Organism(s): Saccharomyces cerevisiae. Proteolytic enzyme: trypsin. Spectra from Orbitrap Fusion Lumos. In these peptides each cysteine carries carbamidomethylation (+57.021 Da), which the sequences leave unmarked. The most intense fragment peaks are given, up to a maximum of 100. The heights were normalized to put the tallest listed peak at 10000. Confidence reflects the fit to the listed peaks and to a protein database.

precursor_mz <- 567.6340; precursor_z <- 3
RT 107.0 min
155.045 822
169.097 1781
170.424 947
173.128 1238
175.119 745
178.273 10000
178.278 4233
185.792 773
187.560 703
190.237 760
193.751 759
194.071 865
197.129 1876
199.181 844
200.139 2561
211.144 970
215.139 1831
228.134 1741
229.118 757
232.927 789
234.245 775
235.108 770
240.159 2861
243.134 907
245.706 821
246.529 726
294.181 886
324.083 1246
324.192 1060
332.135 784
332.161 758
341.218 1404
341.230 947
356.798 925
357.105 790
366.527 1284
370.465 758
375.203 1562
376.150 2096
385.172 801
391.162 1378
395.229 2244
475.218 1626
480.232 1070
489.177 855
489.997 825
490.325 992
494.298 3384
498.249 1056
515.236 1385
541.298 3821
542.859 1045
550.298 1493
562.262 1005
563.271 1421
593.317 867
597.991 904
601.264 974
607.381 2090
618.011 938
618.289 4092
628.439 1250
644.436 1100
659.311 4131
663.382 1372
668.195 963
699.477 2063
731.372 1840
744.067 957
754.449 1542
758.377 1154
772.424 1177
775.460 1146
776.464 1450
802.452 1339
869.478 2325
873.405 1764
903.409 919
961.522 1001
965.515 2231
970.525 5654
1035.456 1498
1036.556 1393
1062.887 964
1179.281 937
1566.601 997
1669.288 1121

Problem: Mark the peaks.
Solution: {"y8": 970.525, "b5": 618.289, "y4": 494.298, "a2": 200.139, "y7": 869.478, "y3": 395.229, "y5": 607.381, "b6": 731.372, "b2": 228.134, "b3": 375.203, "y6": 754.449, "FNE internal": 391.162, "b5-NH3": 601.264, "y2": 294.181}

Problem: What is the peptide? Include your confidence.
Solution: NLFNEITDFLVTFK - 0.99

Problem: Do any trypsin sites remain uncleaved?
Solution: Zero.